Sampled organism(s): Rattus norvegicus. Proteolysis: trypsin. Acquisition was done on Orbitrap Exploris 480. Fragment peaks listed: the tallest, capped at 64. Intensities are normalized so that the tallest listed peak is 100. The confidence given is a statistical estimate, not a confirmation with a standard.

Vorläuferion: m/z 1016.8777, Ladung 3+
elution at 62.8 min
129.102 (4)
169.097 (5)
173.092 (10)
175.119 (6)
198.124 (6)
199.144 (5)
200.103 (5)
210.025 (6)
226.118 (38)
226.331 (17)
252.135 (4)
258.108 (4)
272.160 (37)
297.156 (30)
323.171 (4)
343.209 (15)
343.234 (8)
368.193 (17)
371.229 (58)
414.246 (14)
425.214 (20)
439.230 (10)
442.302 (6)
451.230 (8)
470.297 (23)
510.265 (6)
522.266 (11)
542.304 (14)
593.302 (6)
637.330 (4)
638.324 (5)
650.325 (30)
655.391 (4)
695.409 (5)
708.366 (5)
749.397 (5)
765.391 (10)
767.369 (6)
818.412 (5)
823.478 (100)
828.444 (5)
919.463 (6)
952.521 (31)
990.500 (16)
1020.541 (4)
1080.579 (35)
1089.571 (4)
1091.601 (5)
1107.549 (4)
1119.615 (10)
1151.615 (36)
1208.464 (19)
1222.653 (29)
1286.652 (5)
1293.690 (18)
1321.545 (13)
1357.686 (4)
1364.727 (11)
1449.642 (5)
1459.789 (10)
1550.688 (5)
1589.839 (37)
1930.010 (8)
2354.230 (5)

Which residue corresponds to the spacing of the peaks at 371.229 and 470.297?
The gap comes to 99.068. The residue that fits is valine (V), residue mass 99.068.

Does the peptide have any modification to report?
No modification to report.

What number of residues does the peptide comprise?
The peptide is 31 residues long.

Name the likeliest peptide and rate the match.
{"TAVVVPQPQAQPATAPQAAAAQEPAIQAPAR": "confident, 99%"}

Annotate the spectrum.
- int. PA, 169.097
- b2, 173.092
- y1, 175.119
- int. PQ-CO, 198.124
- int. VV, 199.144
- int. QA, 200.103
- int. PQ, 226.118
- int. QE, 258.108
- b3, 272.160
- int. PQA, 297.156
- int. PQP, 323.171
- y3, 343.209
- a4, 343.234
- int. AQPA, 368.193
- b4, 371.229
- y4, 414.246
- int. QPQA, 425.214
- int. PQAAA, 439.230
- a5, 442.302
- int. PQPQ, 451.230
- b5, 470.297
- int. PQAAAA, 510.265
- int. PQPQA, 522.266
- y5, 542.304
- int. PQAQPA, 593.302
- int. PQPQAQ, 650.325
- y6, 655.391
- b7, 695.409
- y8, 823.478
- y9, 952.521
- y21-H2O++, 1020.541
- y10, 1080.579
- b11, 1119.615
- y11, 1151.615
- y12, 1222.653
- y13, 1293.690
- y14, 1364.727
- b15, 1459.789
- y16, 1589.839
- y20, 1930.010
- y24, 2354.230

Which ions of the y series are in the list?
y1, y3, y4, y5, y6, y8, y9, y10, y11, y12, y13, y14, y16, y20 and y24.

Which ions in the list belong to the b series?
b2, b3, b4, b5, b7, b11 and b15.